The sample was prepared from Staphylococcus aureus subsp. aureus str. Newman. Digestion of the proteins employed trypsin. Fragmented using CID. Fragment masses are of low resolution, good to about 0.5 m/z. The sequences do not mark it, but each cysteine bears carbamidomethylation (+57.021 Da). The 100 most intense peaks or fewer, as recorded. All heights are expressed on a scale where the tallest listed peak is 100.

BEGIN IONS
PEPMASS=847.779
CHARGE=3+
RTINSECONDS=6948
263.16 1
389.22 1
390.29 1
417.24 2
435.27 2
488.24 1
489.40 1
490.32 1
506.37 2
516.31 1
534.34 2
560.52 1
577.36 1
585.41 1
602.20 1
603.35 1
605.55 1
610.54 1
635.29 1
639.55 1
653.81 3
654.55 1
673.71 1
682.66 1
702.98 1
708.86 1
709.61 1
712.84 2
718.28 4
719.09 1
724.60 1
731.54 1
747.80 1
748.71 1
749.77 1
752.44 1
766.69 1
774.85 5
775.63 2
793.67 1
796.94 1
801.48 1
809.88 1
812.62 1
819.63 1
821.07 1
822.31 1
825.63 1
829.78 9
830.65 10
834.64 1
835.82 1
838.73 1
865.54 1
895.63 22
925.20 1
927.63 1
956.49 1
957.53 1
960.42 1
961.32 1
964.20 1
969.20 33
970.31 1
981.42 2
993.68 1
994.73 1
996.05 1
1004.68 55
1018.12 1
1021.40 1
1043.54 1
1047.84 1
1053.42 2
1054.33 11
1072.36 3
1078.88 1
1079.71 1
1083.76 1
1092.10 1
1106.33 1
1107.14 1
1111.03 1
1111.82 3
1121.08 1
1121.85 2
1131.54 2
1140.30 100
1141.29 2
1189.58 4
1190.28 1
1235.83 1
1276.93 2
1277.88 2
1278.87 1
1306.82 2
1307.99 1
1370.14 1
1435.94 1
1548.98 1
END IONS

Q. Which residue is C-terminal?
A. Lysine, written K.

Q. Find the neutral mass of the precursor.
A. With 1.00728 as the proton mass, (m/z − 1.00728) × 3 = 2540.315 Da.

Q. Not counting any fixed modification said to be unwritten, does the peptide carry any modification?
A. Yes. Modification entry: a heavy SILAC label on K21 and a heavy SILAC label on K22.

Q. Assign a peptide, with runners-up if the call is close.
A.
- YVGDVAFLQIEPVEGELNYNK(+8)K(+8), probability 0.99

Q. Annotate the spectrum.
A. 1140.30 -> y20++, 1004.68 -> y17++, 969.20 -> y16++, 895.63 -> y15++, 1054.33 -> y18++, 829.78 -> y14-H2O++, 774.85 -> y13++, 718.28 -> y12++, 1189.58 -> y21++, 1111.82 -> y19++, 653.81 -> y11++, 435.27 -> b4+, 1306.82 -> y11+, 506.37 -> a5+, 1307.99 -> y11+ M+1

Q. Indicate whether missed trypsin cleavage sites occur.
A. None.

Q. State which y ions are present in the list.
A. y11, y12, y13, y15, y16, y17, y18, y19, y20 and y21.

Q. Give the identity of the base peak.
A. The peak at m/z 1140.30 comes from y20++, that is, the last 20 residues (GDVAFLQIEPVEGELNYNKK), charge 2+.

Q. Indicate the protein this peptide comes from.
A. Uncharacterized protein (NWMN_1635, A0A0H3KDC8), residues 9 to 30.